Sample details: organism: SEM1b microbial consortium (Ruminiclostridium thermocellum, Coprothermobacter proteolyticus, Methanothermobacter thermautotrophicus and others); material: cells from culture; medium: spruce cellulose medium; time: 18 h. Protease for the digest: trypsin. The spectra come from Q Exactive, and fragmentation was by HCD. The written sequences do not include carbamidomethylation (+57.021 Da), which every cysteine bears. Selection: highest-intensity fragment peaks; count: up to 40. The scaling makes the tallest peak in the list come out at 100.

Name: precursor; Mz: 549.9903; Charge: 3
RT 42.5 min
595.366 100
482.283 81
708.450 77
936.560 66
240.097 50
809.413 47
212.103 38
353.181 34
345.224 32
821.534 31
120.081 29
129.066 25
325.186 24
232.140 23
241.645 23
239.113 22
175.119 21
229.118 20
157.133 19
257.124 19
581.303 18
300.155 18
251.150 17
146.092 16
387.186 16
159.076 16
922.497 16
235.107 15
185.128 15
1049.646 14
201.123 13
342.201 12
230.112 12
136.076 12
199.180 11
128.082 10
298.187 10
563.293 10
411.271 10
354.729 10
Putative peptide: QQIASAIDIIIHLGR [0.99]
Chemical formula: C73H126N22O21
Theoretical neutral mass: 1646.9468 Da
Mass error: +1.4 ppm
Explained intensity: 86%
Backbone bonds with an ion: 10 of 14
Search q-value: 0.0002
Observed mass: 1646.949 Da
Interpreted peaks:
175.119,y(1)
232.140,y(2)
345.224,y(3)
482.283,y(4)
241.645,y(4)^2+
595.366,y(5)
298.187,y(5)^2+
708.450,y(6)
354.729,y(6)^2+
821.534,y(7)
411.271,y(7)^2+
936.560,y(8)
1049.646,y(9)
257.124,b(2)
239.113,b(2)-H2O
240.097,b(2)-NH3
353.181,b(3)-NH3
581.303,b(6)-H2O
809.413,b(8)-H2O
922.497,b(9)-H2O
157.133,internal IA-CO
159.076,internal AS
185.128,internal IA
201.123,internal ID-CO
212.103,internal ASA-H2O
229.118,internal ID
230.112,internal ASA
251.150,internal IH
300.155,internal AID
342.201,internal IDI
387.186,internal SAID